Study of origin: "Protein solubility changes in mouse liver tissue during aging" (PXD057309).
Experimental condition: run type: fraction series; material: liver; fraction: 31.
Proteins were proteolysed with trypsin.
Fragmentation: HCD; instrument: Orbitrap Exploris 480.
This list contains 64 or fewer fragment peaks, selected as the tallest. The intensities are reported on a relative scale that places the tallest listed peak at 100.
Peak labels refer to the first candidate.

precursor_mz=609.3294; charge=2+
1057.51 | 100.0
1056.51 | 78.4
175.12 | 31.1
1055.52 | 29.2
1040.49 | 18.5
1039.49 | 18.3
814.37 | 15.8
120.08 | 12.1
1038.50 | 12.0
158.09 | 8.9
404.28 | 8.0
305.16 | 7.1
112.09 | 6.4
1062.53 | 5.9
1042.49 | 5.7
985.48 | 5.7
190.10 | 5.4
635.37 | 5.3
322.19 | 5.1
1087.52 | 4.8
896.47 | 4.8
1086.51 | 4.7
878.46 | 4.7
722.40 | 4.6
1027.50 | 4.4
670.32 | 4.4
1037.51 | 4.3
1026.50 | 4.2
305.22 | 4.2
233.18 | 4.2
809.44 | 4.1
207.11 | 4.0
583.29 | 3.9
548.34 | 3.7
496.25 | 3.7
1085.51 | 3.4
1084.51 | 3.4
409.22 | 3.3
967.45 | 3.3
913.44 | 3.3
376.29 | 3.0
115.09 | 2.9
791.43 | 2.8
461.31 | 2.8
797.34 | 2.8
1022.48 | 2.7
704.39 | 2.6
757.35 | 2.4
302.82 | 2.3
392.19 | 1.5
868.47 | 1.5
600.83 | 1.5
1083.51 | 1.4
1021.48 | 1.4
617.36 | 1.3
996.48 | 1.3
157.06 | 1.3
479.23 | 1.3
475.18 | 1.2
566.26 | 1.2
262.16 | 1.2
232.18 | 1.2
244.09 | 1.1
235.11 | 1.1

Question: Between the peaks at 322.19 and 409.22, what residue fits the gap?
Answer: Measured gap 87.03 versus residue mass 87.03: a match to serine (S).

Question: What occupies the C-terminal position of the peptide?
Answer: Arginine, R.

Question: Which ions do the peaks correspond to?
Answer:
  112.09 imm R-NH3
  120.08 imm F
  158.09 y1-NH3
  175.12 y1
  305.16 y2-NH3
  305.22 intact tag
  322.19 y2
  376.29 a1
  392.19 y3-NH3
  404.28 b1
  409.22 y3
  461.31 b2
  479.23 y4-NH3
  496.25 y4
  548.34 b3
  566.26 y5-NH3
  583.29 y5
  617.36 b4-H2O
  635.37 b4
  670.32 y6
  704.39 b5-H2O
  722.40 b5
  757.35 y7
  791.43 b6-H2O
  797.34 y8-NH3
  809.44 b6
  814.37 y8
  868.47 a7
  878.46 b7-H2O
  896.47 b7

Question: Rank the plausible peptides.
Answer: [TMTpro]-VGSSSSSFR (confident)

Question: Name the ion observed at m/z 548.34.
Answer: m/z 548.34 is identified as b3, representing the first 3 residues (VGS), charge 1+.

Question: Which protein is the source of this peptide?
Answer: Keratin, type II cytoskeletal 8 (Krt8, P11679), residues 41 to 49.

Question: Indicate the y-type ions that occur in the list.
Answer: y1, y2, y3, y4, y5, y6, y7 and y8.